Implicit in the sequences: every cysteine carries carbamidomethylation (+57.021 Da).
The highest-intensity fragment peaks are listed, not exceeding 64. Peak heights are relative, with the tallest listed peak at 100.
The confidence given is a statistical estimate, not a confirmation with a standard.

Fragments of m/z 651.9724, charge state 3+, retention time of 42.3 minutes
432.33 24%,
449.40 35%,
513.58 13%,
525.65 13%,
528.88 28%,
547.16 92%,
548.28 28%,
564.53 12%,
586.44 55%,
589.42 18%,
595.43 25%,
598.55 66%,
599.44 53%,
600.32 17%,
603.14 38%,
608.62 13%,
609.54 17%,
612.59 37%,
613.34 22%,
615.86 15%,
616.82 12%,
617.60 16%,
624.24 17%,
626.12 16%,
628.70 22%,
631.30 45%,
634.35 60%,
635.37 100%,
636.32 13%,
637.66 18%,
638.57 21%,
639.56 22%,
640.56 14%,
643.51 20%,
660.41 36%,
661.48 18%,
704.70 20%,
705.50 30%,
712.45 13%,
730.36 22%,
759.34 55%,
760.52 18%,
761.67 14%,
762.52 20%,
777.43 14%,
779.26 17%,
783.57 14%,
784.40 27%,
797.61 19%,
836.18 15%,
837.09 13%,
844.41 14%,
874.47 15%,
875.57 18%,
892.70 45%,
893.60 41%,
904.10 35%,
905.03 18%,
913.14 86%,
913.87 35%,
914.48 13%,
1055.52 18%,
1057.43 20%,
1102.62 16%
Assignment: AVLDM(+15.99)LAPWEVLDAVSR + an iron(III) ion in place of three protons (+52.911 Da) (site open)
Assignment confidence: 90%
Other contenders: none close
Source protein: tRNA (adenine(58)-N(1))-methyltransferase TrmI (trmI, P9WFZ1); Position in protein: 175-191; Measured neutral mass: 1952.895 Da
Peak assignments:
y4+ 432.33
y5+ 547.16
y6+ 660.41
y7+ 759.34
y9++ 564.53
y10++ 612.59
y14++ 836.18
y15++ 892.70
b7+ 730.36
b10++ 598.55
b14++ 797.61
b7-H2O+ 712.45
y12++ or b12++ 704.70
y5+ isotope 548.28
y6+ isotope 661.48
y7+ isotope 760.52

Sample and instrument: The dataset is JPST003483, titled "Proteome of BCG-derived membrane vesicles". The biological material was derived from Mycobacterium tuberculosis variant bovis BCG. Conditions of this sample: strain: BCG; material: membrane vesicles; extract: SDS-PAGE in-gel tryptic digest. Proteins were subjected to digestion with trypsin. The experiment used LTQ Orbitrap Velos Pro as its mass spectrometer. Expect fragment mass errors of up to 0.5 m/z.